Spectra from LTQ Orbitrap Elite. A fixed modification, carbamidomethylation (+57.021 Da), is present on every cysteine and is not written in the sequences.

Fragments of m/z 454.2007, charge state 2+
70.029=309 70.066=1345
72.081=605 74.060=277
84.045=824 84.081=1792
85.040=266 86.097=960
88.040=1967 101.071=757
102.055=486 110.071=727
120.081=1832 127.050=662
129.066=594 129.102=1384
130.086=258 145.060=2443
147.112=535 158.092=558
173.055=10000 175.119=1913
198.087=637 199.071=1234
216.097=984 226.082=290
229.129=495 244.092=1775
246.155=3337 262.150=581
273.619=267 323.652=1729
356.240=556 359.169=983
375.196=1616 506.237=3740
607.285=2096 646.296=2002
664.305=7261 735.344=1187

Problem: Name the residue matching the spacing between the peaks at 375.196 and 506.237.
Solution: The residue matching the gap of 131.041 is methionine (M), residue mass 131.040.

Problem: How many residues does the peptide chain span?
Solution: 9 residues.

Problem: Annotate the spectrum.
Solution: 175.119 (y1), 246.155 (y2), 375.196 (y3), 506.237 (y4), 607.285 (y5), 664.305 (y6), 735.344 (y7), 173.055 (b2), 244.092 (b3), 158.092 (y1-NH3), 229.129 (y2-NH3), 646.296 (y6-H2O), 323.652 (y6-H2O++), 359.169 (y7-H2O++), 226.082 (b3-H2O), 88.040 (a1), 145.060 (a2), 216.097 (a3), 101.071 (internal GA-CO), 129.066 (internal GA), 74.060 (Imm-T), 84.045 (Imm-E-H2O), 102.055 (Imm-E)

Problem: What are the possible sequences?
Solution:
1. N(deam)GAGTMEAR, 0.99

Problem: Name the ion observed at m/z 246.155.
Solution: The peak at m/z 246.155 belongs to y2, i.e. the last 2 residues (AR), charge 1+.

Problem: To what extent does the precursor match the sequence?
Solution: The deviation from the calculated m/z of 454.2005 is +0.3 ppm.

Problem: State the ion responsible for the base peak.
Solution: That peak, m/z 173.055, is b2: the first 2 residues (NG), charge 1+.